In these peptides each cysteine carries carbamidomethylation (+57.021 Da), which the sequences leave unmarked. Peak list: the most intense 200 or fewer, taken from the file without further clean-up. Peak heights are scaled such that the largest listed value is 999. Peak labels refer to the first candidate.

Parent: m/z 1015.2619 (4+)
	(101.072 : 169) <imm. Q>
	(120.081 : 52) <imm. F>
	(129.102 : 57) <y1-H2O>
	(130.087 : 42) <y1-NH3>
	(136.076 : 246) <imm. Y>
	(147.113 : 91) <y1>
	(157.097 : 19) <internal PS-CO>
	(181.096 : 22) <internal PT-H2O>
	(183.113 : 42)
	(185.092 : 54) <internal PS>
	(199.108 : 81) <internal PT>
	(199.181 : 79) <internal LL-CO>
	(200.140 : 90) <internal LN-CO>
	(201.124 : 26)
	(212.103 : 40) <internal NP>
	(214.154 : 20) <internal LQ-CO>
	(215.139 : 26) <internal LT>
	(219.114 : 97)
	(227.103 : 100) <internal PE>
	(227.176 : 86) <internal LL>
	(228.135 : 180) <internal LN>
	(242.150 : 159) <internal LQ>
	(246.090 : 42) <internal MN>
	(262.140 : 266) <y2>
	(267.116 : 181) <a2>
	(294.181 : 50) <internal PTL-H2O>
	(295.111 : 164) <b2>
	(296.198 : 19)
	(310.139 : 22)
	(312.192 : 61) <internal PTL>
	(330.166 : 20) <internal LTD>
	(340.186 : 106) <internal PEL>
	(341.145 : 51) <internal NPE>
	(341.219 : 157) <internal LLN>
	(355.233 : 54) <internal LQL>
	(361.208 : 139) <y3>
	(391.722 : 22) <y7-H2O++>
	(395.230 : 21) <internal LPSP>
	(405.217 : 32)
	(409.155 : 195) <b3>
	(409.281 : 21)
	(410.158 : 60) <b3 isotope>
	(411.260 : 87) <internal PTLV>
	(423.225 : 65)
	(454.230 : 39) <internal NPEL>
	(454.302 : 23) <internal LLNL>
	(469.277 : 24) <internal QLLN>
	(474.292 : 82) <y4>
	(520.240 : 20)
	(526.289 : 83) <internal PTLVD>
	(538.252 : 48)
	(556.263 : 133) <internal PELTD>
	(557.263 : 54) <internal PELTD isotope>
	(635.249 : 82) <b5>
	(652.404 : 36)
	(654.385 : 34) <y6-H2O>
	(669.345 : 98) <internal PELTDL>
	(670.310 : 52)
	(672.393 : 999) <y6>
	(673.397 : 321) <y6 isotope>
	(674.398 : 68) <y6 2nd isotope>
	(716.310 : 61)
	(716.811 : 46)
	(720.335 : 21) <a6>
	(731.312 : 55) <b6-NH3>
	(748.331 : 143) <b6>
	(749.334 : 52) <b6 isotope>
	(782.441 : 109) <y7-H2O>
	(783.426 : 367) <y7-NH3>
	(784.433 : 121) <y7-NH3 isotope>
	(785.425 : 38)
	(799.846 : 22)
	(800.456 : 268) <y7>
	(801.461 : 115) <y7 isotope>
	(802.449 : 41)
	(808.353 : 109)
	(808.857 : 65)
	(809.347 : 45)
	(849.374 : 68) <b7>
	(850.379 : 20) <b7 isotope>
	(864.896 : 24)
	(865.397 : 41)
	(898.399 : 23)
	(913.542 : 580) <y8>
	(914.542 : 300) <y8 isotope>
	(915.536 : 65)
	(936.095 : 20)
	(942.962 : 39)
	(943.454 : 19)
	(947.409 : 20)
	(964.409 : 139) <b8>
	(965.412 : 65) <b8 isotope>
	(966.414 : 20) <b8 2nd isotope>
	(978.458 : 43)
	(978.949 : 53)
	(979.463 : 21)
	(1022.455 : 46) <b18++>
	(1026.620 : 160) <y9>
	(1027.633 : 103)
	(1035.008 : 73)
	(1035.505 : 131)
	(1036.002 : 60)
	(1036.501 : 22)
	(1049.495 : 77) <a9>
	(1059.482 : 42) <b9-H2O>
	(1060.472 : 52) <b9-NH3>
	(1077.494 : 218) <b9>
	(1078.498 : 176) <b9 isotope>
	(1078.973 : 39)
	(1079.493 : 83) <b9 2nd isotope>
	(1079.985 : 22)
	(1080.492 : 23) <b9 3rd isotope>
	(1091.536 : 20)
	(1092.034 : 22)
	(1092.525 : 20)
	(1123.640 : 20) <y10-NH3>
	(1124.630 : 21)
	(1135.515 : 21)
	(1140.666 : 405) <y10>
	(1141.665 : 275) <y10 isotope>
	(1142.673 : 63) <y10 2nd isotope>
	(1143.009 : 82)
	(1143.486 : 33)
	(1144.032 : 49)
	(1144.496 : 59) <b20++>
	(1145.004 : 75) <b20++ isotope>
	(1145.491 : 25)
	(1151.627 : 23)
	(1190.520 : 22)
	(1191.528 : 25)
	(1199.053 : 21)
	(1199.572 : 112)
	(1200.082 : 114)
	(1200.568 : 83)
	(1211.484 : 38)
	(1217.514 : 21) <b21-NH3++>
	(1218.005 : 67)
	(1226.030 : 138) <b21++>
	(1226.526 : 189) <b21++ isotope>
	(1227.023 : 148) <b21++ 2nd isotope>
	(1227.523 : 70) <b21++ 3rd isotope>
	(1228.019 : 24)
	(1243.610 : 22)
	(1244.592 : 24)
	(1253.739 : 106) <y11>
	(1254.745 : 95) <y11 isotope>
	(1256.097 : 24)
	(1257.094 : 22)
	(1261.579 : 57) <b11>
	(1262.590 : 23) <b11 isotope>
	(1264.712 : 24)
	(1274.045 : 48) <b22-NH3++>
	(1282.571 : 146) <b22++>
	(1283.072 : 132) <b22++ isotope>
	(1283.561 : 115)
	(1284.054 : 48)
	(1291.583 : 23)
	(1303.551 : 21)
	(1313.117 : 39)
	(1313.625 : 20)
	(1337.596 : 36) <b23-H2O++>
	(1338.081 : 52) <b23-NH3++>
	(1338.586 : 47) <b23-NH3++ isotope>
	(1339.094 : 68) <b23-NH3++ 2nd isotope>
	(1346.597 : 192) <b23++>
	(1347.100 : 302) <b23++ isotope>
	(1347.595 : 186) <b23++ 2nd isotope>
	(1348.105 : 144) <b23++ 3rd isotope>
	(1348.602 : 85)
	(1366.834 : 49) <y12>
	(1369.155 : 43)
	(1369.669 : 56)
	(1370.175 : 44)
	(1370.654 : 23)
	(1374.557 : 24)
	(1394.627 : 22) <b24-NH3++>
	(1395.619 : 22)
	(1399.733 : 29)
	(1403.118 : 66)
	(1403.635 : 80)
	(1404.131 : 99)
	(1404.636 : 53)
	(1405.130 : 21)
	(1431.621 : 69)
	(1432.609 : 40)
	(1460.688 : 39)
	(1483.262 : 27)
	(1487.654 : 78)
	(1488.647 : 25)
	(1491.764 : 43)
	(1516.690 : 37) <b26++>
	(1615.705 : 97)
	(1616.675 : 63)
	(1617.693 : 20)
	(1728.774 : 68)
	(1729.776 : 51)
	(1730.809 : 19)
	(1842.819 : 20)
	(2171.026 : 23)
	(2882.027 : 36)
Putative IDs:
  YMNPELTDLPSPSFENAHDEYLQLLNLLQPTLVDK, high, 99%
Elemental formula: C183H281N43O59S | Theoretical neutral mass: 4057.0030 Da | Precursor mass error: +3.8 ppm | Matched intensity: 73% | Bonds covered: 23 of 34 | From protein: Interferon-induced helicase C domain-containing protein 1 (IFIH1, Q9BYX4) | Observed mass: 4057.018 Da

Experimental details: The biological source of the sample is Homo sapiens. Experimental condition: material: cell line; strain: TOV112D. Proteins were cut into peptides with trypsin. Fragmentation by HCD.